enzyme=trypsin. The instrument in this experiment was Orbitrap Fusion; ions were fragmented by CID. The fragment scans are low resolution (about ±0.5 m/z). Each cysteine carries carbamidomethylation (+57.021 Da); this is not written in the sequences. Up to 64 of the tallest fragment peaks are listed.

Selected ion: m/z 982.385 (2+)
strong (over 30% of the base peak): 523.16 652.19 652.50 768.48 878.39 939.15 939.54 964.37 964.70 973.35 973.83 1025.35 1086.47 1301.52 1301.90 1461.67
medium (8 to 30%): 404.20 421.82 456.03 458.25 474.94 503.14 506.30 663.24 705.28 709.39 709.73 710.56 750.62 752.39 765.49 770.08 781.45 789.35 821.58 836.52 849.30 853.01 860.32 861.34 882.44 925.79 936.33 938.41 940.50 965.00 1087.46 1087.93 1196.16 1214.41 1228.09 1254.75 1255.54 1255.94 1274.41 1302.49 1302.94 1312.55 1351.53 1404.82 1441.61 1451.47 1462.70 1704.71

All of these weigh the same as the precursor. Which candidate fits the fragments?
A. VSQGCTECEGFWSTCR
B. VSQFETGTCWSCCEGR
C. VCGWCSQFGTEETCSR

Option C.

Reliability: almost certain, 99%
Marked peaks: y4 (523.16) | y5 (652.19) | y6 (781.45) | y7 (882.44) | y8 (939.15) | y9 (1086.47) | y10 (1214.41) | y11 (1301.52) | y12 (1461.67) | y14 (1704.71) | y14^2 (853.01) | b4 (503.14) | b5 (663.24) | b7 (878.39) | b8 (1025.35) | b11 (1312.55) | b12 (1441.61) | y3-18 (404.20) | y4-17 (506.30) | b7-18 (860.32) | precursor-18^2 (973.35) | y9 M+1 (1087.46) | y12 M+1 (1462.70)